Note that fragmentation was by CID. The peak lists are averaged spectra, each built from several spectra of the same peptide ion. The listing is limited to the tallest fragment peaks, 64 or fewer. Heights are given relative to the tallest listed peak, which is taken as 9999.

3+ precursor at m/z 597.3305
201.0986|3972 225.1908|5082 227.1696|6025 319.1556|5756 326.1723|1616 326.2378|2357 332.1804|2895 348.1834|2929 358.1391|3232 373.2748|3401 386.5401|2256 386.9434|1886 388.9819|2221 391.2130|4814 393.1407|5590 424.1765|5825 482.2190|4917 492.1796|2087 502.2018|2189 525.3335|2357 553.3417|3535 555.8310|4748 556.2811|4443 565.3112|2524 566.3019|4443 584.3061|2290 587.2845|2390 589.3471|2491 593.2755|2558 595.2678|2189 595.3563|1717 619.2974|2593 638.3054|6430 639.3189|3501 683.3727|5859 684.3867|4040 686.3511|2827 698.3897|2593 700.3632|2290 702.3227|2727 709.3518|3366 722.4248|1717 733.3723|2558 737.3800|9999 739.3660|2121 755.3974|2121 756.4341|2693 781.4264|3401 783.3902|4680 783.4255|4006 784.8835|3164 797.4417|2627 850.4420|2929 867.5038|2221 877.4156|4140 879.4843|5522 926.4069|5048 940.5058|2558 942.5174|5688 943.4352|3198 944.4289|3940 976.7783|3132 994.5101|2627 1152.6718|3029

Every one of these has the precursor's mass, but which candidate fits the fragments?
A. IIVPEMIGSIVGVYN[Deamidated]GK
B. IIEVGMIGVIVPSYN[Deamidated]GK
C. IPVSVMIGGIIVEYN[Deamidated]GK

Candidate A. Matches (b and y ions) = 11 for A, 4 for B and 3 for C.

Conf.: 0.99
Assigned peaks:
227.1696	b2
319.1556	y3
326.1723	VPE internal
326.2378	b3
358.1391	PEM internal
482.2190	y4
638.3054	y6
639.3189	y6 iso1
683.3727	b6
684.3867	b6 iso1
737.3800	y7
850.4420	y8
940.5058	b9
994.5101	y10
1152.6718	b11